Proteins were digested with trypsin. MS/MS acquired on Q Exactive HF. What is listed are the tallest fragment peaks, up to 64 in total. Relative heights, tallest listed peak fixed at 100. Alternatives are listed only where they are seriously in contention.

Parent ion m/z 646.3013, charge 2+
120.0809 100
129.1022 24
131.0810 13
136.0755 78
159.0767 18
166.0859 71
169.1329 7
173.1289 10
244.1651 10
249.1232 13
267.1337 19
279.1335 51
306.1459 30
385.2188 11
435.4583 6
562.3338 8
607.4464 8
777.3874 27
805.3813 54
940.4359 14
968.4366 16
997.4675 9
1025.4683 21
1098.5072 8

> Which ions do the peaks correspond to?
F immonium 120.0809, internal GT-CO 131.0810, Y immonium 136.0755, internal GT 159.0767, y1 166.0859, y2-H2O 249.1232, y2 267.1337, y3-H2O 306.1459, b3 385.2188, a7 777.3874, b7 805.3813, b8 968.4366, a9 997.4675, b9 1025.4683

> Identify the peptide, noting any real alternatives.
LDRFGSEYGTF
Posterior probability: 99%
Alternatives: none found

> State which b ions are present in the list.
b3, b7, b8 and b9.

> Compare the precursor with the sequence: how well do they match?
By calculation the m/z is 646.3013, which means an error of 0.0 ppm.

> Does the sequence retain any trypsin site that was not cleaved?
1, located after R3.